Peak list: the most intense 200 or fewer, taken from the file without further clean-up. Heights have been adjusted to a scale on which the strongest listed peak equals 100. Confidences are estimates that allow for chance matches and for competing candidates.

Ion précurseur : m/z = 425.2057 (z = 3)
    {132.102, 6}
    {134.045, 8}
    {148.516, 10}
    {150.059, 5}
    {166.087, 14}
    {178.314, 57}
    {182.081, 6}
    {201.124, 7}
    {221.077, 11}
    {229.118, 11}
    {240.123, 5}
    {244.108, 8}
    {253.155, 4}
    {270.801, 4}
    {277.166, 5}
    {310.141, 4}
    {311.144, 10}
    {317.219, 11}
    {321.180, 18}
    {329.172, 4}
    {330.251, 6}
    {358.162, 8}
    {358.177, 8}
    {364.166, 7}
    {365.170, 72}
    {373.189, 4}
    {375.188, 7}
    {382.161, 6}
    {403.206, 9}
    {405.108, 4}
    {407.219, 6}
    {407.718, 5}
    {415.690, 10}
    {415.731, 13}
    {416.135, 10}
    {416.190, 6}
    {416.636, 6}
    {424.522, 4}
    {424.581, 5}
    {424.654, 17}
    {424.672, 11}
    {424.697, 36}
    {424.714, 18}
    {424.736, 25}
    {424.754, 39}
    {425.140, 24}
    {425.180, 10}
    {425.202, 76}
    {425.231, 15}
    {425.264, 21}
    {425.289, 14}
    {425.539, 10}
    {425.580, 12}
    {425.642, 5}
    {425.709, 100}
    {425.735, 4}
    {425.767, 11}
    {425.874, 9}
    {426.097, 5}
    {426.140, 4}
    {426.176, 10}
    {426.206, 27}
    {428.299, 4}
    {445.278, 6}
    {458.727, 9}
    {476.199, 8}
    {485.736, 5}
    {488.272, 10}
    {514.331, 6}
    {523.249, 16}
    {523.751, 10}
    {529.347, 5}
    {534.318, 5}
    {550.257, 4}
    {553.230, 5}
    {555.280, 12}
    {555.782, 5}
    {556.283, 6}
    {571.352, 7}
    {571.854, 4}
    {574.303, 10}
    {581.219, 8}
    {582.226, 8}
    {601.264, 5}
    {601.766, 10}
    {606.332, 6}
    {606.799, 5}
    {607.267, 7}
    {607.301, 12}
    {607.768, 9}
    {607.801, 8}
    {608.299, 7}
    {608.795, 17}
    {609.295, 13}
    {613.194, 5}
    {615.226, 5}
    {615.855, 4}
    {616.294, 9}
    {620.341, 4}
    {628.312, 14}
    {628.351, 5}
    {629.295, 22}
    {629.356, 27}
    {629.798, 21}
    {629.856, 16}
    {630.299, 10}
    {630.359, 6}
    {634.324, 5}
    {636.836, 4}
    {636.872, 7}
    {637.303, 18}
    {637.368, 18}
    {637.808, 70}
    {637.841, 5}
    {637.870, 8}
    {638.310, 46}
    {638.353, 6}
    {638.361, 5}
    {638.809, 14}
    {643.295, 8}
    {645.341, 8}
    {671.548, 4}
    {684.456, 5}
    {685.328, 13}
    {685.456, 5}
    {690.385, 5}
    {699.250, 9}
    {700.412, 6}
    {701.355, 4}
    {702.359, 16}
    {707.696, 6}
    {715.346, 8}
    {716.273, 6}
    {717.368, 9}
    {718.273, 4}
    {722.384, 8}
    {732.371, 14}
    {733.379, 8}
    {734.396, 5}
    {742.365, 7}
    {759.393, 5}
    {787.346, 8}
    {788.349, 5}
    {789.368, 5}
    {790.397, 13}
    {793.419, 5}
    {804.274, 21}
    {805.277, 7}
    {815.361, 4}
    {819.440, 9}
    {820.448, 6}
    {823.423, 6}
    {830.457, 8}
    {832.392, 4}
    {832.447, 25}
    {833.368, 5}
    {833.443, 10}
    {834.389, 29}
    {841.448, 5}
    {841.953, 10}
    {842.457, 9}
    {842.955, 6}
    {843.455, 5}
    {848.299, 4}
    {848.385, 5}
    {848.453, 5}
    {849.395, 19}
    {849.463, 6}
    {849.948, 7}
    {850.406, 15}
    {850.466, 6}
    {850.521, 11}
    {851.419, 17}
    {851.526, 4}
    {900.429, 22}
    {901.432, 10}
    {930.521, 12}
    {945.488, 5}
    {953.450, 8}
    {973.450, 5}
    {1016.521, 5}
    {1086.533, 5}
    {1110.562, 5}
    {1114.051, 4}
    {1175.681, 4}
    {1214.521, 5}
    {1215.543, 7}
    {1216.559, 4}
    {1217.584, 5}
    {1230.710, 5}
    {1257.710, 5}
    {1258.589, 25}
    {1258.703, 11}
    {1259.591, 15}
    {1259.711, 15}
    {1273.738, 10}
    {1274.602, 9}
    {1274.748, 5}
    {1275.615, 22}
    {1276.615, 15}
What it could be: {"DLELHPAC[Carbamidomethyl]RY": 0.90}
Molecular formula: C55H84N16O17S; Calculated mass: 1272.5921 Da; Precursor error: +2.5 ppm; Share of listed intensity explained: 12%; Organism: Homo sapiens; Order not fixed by the main ion series: D1-L2, H5-P6
Fragment annotation:
m/z 182.081: y1 +Y
m/z 458.727: y7 2+
m/z 523.249: y8 2+ +E
m/z 553.230: z4
m/z 787.346: z6 +HP
m/z 900.429: z7 +L
m/z 229.118: b2 +DL
m/z 358.162: b3 +E
m/z 375.188: c3 +DLE
m/z 488.272: c4 +L
m/z 722.384: c6 +HP
m/z 793.419: c7 +A
m/z 953.450: c8 +C[Carbamidomethyl]
m/z 555.280: c9 2+ +R
m/z 788.349: z6+H
m/z 901.432: z7+H
m/z 201.124: a2
m/z 425.202: precursor 3+
m/z 637.303: precursor 2+
m/z 523.751: y8 2+ isotope
m/z 555.782: c9 2+ isotope
m/z 556.283: c9 2+ 2nd isotope

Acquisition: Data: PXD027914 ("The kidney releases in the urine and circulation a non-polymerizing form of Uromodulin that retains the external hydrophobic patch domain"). Taxonomy: Homo sapiens. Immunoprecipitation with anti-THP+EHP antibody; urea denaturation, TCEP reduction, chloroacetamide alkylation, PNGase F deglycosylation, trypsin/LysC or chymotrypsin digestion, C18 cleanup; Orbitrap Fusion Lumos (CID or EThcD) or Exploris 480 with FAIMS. Recorded for this sample: method: Orbitrap Fusion Lumos, chymotrypsin digest, EThcD. Cleaved with chymotrypsin. Peptides were fragmented with EThcD.